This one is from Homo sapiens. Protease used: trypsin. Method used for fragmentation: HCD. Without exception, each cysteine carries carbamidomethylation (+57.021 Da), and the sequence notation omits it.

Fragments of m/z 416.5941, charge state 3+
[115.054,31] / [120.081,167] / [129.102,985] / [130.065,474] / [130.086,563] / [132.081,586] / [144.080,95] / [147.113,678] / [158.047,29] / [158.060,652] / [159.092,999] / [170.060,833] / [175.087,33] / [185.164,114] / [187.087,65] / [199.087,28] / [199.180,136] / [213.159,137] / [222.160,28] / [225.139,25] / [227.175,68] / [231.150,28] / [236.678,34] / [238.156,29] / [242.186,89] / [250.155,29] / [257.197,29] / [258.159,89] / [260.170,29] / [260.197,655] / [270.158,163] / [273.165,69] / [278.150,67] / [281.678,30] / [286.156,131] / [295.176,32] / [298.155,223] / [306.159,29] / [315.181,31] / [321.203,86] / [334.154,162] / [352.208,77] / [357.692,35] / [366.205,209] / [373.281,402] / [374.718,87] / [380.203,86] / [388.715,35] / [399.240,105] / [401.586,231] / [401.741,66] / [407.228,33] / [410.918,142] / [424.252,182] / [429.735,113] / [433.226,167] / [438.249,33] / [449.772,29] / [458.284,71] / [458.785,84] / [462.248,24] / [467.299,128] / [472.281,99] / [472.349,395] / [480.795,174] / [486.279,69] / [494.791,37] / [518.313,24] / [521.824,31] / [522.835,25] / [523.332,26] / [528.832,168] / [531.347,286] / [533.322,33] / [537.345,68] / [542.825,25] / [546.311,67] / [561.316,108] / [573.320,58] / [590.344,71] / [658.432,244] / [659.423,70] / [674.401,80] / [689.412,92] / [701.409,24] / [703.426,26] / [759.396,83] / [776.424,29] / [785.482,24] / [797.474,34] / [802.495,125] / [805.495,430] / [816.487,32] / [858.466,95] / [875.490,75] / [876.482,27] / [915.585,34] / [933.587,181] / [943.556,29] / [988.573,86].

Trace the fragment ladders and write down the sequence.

The 3+ precursor ion, m/z 416.5941, has neutral mass 1246.760 Da.

Starting from water plus a proton (19.018), the y series reads from the C-terminus:
y1 147.113: +128.095 = K
y2 260.197: +113.084 = L/I
y3 373.281: +113.084 = L/I
y4 472.349: +99.068 = V
y5 658.432: +186.083 = W
y6 805.495: +147.063 = F
y7 933.587: +128.092 = K
What remains between the final y ion and the whole peptide (MH+)? 314.18 = a gap that fits K + W (order open)

For the b series, read from the N-terminus and start from a proton (1.007):
b2 315.181: +314.174 = a gap that fits K + W (order open)
b4 590.344: +275.163 = a gap that fits F + K (order open)
b5 776.424: +186.080 = W
b6 875.490: +99.066 = V
b7 988.573: +113.083 = L/I
The gap from the last b ion to the whole peptide (MH+, less water) is 241.18, which corresponds to a gap that fits K + L/I (order open)

Combined: <314.174>KFWVLLK. These steps give only the mass of each gap. Mass does not tell L from I, so L stands for either.

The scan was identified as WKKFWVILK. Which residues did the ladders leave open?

Gap 314.174 -> WK (314.174)
Its calculated mass is 1246.759 Da, and the precursor gives 1246.760.

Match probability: 99%
Assignments: 147.113 (y1) | 260.197 (y2) | 373.281 (y3) | 472.349 (y4) | 236.678 (y4^2) | 658.432 (y5) | 805.495 (y6) | 933.587 (y7) | 467.299 (y7^2) | 531.347 (y8^2) | 315.181 (b2) | 590.344 (b4) | 776.424 (b5) | 388.715 (b5^2) | 875.490 (b6) | 438.249 (b6^2) | 988.573 (b7) | 494.791 (b7^2) | 129.102 (y1-H2O) | 130.086 (y1-NH3) | 242.186 (y2-H2O) | 321.203 (y5-NH3^2) | 458.785 (y7-NH3^2) | 522.835 (y8-NH3^2) | 298.155 (b2-NH3) | 573.320 (b4-NH3) | 759.396 (b5-NH3) | 380.203 (b5-NH3^2) | 858.466 (b6-NH3) | 429.735 (b6-NH3^2) | 486.279 (b7-NH3^2) | 542.825 (b8-NH3^2) | 410.918 (p-NH3^3) | 185.164 (int. VI-CO) | 199.180 (int. IL-CO) | 213.159 (int. VI) | 227.175 (int. IL) | 257.197 (int. KK) | 258.159 (int. WV-CO) | 286.156 (int. WV) | 306.159 (int. FW-CO) | 334.154 (int. FW) | 399.240 (int. WVI) | 433.226 (int. FWV) | 462.248 (int. KFW) | 546.311 (int. FWVI) | 561.316 (int. KFWV) | 120.081 (immonium F) | 159.092 (immonium W) | 523.332 (y8-NH3^2 13C)